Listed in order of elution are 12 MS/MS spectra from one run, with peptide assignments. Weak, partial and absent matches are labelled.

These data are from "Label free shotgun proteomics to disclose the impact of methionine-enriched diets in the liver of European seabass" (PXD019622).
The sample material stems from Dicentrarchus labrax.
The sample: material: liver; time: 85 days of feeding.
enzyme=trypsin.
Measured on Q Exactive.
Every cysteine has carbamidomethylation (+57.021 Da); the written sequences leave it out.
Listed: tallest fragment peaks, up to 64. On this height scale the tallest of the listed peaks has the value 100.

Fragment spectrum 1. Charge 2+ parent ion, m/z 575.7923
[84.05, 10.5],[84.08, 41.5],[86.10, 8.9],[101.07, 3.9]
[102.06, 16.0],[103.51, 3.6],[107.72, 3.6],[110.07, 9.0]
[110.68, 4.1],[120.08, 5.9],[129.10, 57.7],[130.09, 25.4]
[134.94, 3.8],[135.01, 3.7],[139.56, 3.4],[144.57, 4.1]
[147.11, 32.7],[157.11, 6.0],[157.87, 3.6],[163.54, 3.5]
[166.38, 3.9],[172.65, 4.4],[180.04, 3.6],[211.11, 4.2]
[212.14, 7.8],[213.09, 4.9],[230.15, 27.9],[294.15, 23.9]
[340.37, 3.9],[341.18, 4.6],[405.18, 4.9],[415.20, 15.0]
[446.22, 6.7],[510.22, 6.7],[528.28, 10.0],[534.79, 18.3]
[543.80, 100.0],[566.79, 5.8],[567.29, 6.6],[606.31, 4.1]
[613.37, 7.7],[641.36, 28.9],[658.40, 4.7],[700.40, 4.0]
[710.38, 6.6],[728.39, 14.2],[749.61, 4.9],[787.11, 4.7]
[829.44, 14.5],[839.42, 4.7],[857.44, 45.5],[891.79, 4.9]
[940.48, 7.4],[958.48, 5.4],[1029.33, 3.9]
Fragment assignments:
  84.05 immonium E-H2O
  84.08 immonium K-NH3
  86.10 immonium L/I
  102.06 immonium E
  129.10 y1-H2O
  130.09 y1-NH3
  147.11 y1
  230.15 y2-CH4SO
  294.15 y2
  405.18 y3-H2O
  415.20 b3
  446.22 y4-CH4SO
  510.22 y4
  528.28 b4
  543.80 precursor-CH4SO 2+
  566.79 precursor-H2O 2+
  567.29 precursor-H2O 2+ 13C
  613.37 a5
  641.36 b5
  700.40 a6
  710.38 b6-H2O
  728.39 b6
  829.44 a7
  839.42 b7-H2O
  857.44 b7
  940.48 b8-CH4SO
Assignment: REEILSEM(ox)K (0.99)

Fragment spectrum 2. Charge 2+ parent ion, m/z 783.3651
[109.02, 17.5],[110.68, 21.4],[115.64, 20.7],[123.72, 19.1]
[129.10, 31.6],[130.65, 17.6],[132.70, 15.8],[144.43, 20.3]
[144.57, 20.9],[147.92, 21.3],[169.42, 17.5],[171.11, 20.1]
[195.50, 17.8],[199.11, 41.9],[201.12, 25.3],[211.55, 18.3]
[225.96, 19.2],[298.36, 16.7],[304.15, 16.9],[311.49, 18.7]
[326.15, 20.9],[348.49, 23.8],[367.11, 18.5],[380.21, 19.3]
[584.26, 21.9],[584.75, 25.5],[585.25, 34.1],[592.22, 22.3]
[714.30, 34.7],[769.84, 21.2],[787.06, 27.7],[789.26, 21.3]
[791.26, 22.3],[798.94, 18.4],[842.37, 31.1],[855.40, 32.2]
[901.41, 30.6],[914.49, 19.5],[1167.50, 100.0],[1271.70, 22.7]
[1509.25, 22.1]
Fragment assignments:
  201.12 b2
  326.15 int PNN
  584.26 y10 2+
  584.75 y10 2+ 13C
  585.25 y10 2+ 13C2
  714.30 y6
  842.37 y7
  1167.50 y10
Assignment: ISPTPNNQYMMGGR (0.90)

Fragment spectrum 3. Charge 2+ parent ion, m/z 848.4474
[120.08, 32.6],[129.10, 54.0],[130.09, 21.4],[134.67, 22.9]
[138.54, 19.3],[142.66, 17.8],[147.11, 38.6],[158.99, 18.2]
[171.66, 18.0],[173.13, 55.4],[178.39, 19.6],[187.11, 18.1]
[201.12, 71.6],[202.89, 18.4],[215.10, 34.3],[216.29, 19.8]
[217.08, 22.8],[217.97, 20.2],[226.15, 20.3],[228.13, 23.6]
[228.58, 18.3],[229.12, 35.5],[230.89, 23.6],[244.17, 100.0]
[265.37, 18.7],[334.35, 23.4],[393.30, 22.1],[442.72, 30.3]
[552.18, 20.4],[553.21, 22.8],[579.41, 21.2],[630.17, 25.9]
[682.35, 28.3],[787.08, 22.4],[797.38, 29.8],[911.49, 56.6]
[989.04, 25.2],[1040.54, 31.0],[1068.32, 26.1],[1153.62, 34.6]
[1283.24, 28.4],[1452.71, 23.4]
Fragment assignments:
  129.10 y1-H2O
  130.09 y1-NH3
  147.11 y1
  187.11 a2
  215.10 b2
  226.15 y2-H2O
  244.17 y2
  911.49 y8
  1040.54 y9
  1153.62 y10
Assignment: VDLNTLETTHTNIPK (0.90)

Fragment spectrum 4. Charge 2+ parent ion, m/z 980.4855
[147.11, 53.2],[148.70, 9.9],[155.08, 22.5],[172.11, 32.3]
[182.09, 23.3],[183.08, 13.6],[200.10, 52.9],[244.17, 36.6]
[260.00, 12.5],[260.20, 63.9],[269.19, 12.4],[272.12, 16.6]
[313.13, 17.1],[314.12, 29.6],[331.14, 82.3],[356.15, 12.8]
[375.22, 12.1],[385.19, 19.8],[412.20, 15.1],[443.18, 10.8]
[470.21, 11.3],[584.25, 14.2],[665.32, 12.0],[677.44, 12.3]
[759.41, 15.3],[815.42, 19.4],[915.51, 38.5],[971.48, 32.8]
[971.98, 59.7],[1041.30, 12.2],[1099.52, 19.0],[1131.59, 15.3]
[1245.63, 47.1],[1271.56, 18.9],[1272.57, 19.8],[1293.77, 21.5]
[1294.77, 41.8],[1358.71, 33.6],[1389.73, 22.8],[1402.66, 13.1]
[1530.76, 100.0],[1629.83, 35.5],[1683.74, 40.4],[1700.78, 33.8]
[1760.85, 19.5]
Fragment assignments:
  147.11 y1
  155.08 int PG
  172.11 a2
  182.09 b2-H2O
  183.08 b2-NH3
  200.10 b2
  260.20 y2
  272.12 int VGD
  313.13 b3-H2O
  314.12 b3-NH3
  331.14 b3
  375.22 y3
  385.19 int PGMV
  412.20 b4-H2O
  470.21 b5-NH3
  584.25 b6-H2O
  759.41 y7
  815.42 y15 2+
  915.51 y8
  971.48 precursor-H2O 2+
  971.98 precursor-NH3 2+
  1131.59 y10
  1245.63 y11
  1358.71 y12
  1530.76 y14
  1629.83 y15
  1683.74 b16-NH3
  1700.78 b16
Assignment: QAMVGDINTDRPGMVDLK (0.99)

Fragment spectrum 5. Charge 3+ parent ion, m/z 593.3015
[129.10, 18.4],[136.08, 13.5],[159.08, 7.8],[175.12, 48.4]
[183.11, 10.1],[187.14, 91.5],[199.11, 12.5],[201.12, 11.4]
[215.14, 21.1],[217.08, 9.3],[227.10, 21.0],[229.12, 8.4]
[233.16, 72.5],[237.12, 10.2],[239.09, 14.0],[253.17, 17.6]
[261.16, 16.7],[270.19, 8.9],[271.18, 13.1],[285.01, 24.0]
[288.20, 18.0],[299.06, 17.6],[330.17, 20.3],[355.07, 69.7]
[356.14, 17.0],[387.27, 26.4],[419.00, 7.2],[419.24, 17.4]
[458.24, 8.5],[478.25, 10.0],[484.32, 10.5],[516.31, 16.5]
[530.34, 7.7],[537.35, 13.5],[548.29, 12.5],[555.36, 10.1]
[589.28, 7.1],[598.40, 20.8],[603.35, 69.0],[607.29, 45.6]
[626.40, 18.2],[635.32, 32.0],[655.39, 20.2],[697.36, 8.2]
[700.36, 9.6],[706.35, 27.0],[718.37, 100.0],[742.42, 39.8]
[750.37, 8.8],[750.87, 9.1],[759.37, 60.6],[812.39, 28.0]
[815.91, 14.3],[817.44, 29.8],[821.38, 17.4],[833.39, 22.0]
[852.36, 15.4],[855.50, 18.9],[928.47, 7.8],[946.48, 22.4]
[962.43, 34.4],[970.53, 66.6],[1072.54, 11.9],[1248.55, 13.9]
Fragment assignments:
  175.12 y1
  233.16 a2
  261.16 b2
  270.19 y2-H2O
  271.18 y2-NH3
  288.20 y2
  419.24 y3
  530.34 b4
  548.29 y4
  607.29 b12-NH3 2+
  635.32 y5
  706.35 y6
  750.37 y14-H2O 2+
  750.87 y14-H2O 2+ 13C
  759.37 y14 2+
  815.91 y15 2+
  821.38 y7
  1072.54 b10
  1248.55 y12
Assignment: FILRPGGSEDASEMLR (0.99)

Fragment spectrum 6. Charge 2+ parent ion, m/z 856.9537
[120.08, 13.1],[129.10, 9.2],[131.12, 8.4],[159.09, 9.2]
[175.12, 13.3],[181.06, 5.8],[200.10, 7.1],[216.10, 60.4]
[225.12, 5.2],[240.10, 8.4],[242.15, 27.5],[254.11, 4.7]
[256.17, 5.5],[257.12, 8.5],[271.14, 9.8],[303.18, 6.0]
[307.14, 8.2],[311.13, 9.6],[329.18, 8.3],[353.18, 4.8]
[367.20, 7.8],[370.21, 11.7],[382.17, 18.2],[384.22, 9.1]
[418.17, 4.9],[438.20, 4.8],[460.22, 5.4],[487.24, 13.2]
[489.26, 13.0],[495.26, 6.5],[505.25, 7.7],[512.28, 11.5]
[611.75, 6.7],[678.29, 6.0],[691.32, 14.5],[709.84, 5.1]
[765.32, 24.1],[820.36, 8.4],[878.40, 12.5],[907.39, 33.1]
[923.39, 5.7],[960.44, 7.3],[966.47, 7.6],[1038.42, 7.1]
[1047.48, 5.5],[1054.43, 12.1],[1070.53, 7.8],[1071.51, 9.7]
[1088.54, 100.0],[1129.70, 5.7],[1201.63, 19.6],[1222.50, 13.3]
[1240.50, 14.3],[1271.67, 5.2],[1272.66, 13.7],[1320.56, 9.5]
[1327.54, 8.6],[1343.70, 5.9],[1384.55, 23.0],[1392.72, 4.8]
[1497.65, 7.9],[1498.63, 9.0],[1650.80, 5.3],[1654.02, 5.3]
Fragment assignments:
  129.10 y1-H2O
  225.12 b2-NH3
  242.15 b2
  256.17 int AAL
  271.14 int QAA
  307.14 y2
  353.18 b3-NH3
  370.21 b3
  384.22 int QAAL
  418.17 y3-NH3
  487.24 y8-H2O 2+
  495.26 b5-NH3
  512.28 b5
  678.29 y5
  765.32 y6
  878.40 y7
  1070.53 y9-H2O
  1071.51 y9-NH3
  1088.54 y9
  1201.63 y10
  1272.66 y11
  1343.70 y12
Assignment: LQQAALPLLSNEQCK (0.99)
Likely interfering peptide: SQLGSWM(ox)SESDWQR (2+), giving y1 175.12, b2 216.10, y2 303.18, b3 329.18, y3 489.26, y5 691.32, y6 820.36, y7 907.39, y8 1054.43, y9 1240.50, y10 1327.54, y11 1384.55, y12 1497.65

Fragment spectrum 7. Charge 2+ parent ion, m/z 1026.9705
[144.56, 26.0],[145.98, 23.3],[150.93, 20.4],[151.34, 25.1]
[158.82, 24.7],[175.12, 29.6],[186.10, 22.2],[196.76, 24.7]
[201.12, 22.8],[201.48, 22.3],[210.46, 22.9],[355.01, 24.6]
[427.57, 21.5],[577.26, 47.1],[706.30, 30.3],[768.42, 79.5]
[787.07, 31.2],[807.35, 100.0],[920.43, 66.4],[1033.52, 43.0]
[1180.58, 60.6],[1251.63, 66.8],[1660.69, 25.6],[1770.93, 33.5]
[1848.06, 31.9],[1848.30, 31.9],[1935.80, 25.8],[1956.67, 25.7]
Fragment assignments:
  175.12 y1
  201.12 a2
  577.26 y5
  706.30 y6
  807.35 y7
  920.43 y8
  1033.52 y9
  1180.58 y10
  1251.63 y11
Assignment: VEGTDGNEAFLLTEGSEER (0.90)

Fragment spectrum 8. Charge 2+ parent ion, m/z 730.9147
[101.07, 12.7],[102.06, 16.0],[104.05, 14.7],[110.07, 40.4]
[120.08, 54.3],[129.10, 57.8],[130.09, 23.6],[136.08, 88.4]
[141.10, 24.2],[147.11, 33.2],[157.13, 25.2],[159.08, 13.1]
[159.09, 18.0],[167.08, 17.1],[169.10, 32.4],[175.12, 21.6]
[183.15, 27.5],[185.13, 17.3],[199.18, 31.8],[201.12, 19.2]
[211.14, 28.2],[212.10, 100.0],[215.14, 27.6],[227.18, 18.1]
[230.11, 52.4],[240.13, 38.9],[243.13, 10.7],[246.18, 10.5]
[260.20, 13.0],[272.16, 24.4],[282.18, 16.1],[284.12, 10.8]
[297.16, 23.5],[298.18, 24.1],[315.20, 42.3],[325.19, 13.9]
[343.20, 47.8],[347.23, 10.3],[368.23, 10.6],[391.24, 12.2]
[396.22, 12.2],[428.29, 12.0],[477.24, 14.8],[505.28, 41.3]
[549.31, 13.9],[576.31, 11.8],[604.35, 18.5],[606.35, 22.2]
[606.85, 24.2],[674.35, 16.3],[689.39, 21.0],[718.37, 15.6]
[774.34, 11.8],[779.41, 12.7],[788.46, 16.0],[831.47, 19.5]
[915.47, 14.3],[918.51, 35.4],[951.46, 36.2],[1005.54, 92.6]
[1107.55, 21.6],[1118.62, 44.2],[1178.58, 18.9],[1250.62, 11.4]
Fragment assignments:
  101.07 immonium Q
  104.05 immonium M
  129.10 y1-H2O
  130.09 y1-NH3
  147.11 y1
  159.08 b2
  212.10 b3-H2O
  230.11 b3
  260.20 y2
  272.16 int SAL
  315.20 a4
  325.19 b4-H2O
  343.20 b4
  391.24 y3
  505.28 y4
  604.35 y5
  918.51 y8
  1005.54 y9
  1118.62 y10
Assignment: ASALLSSVQVNMLK (0.90)

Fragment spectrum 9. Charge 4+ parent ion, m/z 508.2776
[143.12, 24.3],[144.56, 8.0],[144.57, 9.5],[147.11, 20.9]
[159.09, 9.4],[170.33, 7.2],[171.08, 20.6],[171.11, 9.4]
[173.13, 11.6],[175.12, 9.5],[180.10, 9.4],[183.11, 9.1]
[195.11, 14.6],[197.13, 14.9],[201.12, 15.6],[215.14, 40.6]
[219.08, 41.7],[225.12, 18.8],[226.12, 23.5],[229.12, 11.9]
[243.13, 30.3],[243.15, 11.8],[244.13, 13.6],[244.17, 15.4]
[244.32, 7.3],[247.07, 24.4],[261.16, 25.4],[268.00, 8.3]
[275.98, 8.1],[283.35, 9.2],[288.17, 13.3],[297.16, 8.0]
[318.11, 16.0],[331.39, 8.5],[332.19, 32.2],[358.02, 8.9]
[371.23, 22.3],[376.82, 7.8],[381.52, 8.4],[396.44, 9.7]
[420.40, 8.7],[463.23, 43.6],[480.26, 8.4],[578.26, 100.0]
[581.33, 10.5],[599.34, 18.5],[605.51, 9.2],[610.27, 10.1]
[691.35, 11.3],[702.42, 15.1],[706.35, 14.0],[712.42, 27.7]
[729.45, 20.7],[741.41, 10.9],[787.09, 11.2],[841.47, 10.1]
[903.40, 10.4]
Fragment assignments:
  147.11 y1
  243.15 y2-H2O
  244.13 y2-NH3
  261.16 y2
  318.11 int DMA
  332.19 y3
  371.23 b3
  463.23 y4
  578.26 y5
  581.33 b5-H2O
  599.34 b5
  691.35 y6
  712.42 b6
Assignment: KLELDLKELEAGIDMANK (0.99)

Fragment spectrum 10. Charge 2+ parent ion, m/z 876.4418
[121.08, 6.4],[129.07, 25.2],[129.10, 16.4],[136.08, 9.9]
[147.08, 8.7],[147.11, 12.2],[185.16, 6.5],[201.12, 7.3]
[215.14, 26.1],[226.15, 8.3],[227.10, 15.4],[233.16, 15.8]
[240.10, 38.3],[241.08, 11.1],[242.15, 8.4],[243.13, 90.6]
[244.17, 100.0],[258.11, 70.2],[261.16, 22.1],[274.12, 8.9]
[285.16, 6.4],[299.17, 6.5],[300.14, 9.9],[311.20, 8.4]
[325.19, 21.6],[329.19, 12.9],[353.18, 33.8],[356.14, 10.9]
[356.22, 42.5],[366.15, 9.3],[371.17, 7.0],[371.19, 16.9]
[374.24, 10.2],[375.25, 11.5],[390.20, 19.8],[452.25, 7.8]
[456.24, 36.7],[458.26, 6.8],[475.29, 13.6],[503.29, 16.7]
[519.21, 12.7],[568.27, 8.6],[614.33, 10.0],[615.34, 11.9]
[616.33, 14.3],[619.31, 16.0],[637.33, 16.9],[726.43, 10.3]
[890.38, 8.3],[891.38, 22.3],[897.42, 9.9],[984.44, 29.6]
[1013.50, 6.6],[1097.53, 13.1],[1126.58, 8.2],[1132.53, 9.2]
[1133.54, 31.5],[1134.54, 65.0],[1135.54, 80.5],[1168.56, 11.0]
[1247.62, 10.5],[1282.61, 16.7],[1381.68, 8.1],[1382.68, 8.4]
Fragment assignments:
  129.10 y1-H2O
  136.08 immonium Y
  147.11 y1
  226.15 y2-H2O
  240.10 b2-H2O
  241.08 b2-NH3
  244.17 y2
  258.11 b2
  285.16 int VNA
  299.17 int NAI
  353.18 b3-H2O
  366.15 int SMF
  371.19 b3
  452.25 b4-H2O
  456.24 y4
  619.31 y5
  637.33 b6-H2O
  897.42 y7
  984.44 y8
  1097.53 y9
  1168.56 y10
  1282.61 y11
  1381.68 y12
  1382.68 y12 13C
Assignment: EQIVNAISMFYPDPK (0.99)

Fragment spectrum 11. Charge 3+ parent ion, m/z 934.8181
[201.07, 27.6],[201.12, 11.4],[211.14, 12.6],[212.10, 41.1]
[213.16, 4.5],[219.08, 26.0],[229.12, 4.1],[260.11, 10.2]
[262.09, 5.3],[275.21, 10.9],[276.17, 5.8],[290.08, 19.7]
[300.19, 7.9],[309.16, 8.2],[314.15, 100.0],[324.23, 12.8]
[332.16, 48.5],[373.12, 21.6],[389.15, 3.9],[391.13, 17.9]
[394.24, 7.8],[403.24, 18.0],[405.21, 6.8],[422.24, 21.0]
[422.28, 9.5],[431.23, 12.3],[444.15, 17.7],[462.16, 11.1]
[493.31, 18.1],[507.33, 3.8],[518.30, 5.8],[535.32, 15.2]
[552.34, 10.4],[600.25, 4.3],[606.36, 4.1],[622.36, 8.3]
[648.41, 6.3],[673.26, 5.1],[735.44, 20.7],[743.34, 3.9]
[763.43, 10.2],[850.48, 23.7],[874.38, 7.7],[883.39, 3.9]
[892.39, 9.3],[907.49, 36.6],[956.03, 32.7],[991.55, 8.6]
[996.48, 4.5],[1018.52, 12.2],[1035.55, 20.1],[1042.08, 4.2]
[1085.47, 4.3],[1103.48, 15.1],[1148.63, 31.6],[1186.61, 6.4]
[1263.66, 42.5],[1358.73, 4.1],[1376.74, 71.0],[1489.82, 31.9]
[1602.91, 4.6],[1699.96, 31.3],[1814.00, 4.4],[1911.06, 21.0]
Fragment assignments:
  201.07 b2-H2O
  201.12 int SL
  211.14 int PL
  212.10 int PN
  213.16 int LV
  219.08 b2
  229.12 int LD
  260.11 int VC
  262.09 int CE-CO
  275.21 y2
  276.17 int FK
  290.08 int CE
  300.19 int SLV
  309.16 int PNP
  314.15 b3-H2O
  324.23 int PLI
  332.16 b3
  373.12 int CET-H2O
  389.15 int VCE
  391.13 int CET
  403.24 a4
  422.24 int PNPL
  422.28 y3
  431.23 b4
  462.16 int CETA
  493.31 y4
  535.32 int PNPLI
  552.34 int PLILD
  622.36 y5
  648.41 int PNPLIL
  735.44 y6
  874.38 b8-H2O
  892.39 b8
  907.49 y8
  956.03 y17 2+
  991.55 y18 2+
  1018.52 y9-NH3
  1035.55 y9
  1042.08 y19 2+
  1085.47 b10-H2O
  1103.48 b10
  1148.63 y10
  1186.61 y21 2+
  1263.66 y11
  1358.73 y12-H2O
  1376.74 y12
  1489.82 y13
  1602.91 y14
  1699.96 y15
  1814.00 y16
  1911.06 y17
Assignment: MSLVCETAPNPLILDLQGDLEAFKK (0.99)

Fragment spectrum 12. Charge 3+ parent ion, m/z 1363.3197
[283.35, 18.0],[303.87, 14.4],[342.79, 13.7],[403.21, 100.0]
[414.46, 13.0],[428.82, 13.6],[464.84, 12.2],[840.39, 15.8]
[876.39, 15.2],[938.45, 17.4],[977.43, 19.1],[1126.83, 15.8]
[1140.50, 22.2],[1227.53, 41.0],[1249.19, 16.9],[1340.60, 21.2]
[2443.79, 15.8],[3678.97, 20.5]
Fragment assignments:
  403.21 y3
  876.39 y8
  938.45 b8
  977.43 y9
  1140.50 y10
  1227.53 y11
  1340.60 y12
Assignment: VFDSLNYVPNMLLGMEAAGAAGGVVEAAISYTGDVSDPMR (0.60)